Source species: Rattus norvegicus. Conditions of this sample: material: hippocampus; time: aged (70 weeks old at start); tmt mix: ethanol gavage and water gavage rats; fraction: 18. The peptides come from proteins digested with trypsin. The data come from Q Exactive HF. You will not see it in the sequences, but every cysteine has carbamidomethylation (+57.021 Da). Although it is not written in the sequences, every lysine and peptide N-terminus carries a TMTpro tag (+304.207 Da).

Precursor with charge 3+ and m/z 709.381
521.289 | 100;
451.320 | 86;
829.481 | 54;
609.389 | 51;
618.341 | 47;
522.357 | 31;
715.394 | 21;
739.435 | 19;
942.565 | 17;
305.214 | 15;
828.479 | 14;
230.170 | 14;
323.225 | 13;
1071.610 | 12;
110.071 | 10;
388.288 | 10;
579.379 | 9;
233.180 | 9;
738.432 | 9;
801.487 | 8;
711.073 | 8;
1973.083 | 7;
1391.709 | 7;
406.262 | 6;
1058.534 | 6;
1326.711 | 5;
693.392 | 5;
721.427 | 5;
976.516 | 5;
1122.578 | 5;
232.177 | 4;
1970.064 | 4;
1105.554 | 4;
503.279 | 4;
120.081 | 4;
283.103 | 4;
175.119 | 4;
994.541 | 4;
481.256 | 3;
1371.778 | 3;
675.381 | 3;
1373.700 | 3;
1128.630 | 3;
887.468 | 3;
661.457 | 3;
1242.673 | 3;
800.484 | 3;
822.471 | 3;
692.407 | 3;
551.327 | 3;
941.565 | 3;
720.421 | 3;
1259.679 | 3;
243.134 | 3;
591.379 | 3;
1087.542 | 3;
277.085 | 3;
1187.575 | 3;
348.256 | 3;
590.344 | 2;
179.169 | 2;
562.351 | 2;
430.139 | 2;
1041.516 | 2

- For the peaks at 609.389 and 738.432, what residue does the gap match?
  The gap comes to 129.043. The residue that fits is glutamate (E), residue mass 129.043.

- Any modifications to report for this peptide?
  Yes, it has oxidation on M10.

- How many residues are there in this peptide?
  14 residues long.

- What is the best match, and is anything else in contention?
  TDPPIIEGNM[Oxidation]ESAK
Estimated probability: 99%

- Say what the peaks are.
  [(521.289, "b2"), (451.320, "y1"), (609.389, "y3"), (618.341, "b3"), (522.357, "y2"), (715.394, "b4"), (305.214, "intact tag"), (828.479, "b5"), (738.432, "y4"), (406.262, "b1"), (503.279, "b2-H2O"), (800.484, "a5"), (941.565, "b6"), (720.421, "y4-H2O"), (243.134, "internal IE"), (591.379, "y3-H2O"), (277.085, "internal M[Oxidation]E"), (590.344, "a3")]

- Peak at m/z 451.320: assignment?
  Assignment for m/z 451.320: y1, i.e. the last residue (K), charge 1+.

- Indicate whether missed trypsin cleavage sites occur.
  It has none.

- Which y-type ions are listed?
  y1, y2, y3 and y4.

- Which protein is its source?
  Contactin-1 (Cntn1, Q63198), residues 656 to 669.